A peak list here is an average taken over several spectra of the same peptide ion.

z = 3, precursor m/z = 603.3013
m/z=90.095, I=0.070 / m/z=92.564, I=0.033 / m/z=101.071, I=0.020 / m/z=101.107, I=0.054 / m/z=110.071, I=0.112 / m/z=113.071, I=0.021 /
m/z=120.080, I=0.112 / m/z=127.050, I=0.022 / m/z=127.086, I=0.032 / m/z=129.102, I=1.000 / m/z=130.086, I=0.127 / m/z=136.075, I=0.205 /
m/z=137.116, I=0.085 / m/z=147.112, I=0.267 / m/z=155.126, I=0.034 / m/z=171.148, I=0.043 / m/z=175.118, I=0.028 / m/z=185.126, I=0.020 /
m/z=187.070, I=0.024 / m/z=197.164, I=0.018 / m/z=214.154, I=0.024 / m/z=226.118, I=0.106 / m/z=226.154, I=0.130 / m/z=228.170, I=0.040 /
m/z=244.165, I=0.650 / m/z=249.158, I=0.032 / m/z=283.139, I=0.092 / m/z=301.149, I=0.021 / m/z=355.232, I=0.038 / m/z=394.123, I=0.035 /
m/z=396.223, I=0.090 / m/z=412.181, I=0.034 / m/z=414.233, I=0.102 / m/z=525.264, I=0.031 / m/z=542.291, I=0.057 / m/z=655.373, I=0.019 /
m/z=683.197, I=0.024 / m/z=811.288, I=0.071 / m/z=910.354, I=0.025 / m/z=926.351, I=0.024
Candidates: {"GN(+0.98)KLQIVKYDDACDPK": "90%"}
Modifications: deamidation on N2 | Intensity explained: 76% | Bonds covered: 7 of 15 | Stretches of unproven order: G1-K3, V7-K8, Y9-D14
Peak labels:
y_1 147.112
y_2 244.165
y_8 926.351
b_3 301.149
b_4 414.233
b_5 542.291
b_6 655.373
y_1-18 129.102
y_1-17 130.086
y_2-18 226.154
b_3-18 283.139
b_4-18 396.223
b_5-17 525.264
int(DA) 187.070
int(VK) 228.170
int(LQI) 355.232
int(YDD) 394.123
imm Q 101.071
imm K 101.107
imm Y 136.075

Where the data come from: Organism of origin: Escherichia coli. Method used for fragmentation: HCD.